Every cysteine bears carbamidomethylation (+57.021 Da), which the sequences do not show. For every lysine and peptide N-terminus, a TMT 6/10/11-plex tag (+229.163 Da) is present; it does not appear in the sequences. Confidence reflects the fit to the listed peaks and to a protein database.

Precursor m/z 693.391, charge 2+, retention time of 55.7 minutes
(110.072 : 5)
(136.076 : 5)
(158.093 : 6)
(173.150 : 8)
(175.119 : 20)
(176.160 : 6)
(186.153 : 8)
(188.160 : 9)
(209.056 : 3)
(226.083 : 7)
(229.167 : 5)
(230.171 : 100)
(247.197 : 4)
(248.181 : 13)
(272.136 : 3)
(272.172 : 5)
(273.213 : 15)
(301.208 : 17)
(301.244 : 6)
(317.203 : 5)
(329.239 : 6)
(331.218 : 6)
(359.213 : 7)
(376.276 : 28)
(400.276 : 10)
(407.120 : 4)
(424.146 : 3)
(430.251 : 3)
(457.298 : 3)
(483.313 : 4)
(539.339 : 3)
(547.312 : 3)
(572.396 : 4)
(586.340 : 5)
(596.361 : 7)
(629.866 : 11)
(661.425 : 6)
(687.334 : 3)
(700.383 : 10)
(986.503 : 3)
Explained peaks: y1 (175.12); y9 (986.50); b1 (301.21); b2 (400.28); b3 (457.30); b4 (586.34); b5 (700.38); y1-NH3 (158.09); y2-NH3 (272.14); a1 (273.21); tag ion (230.17)
Top candidate: AVGENVNALNR, 99%
Modifications: only the fixed ones
Theoretical neutral mass: 1384.7626 Da
Bond coverage: 6 of 10
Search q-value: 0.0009
From protein: DUF1664 domain-containing protein (EHUX00137_LOCUS13623, A0A7S3S3Z2)
Position in protein: 176-186
Protein's organism: Emiliania huxleyi
Observed mass: 1384.767 Da
Order taken from the database: V6-N10

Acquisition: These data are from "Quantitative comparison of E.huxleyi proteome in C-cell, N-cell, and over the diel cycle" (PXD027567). The sample was taken from Emiliania huxleyi. Digestion was done with trypsin. Measured on Q Exactive HF (HCD).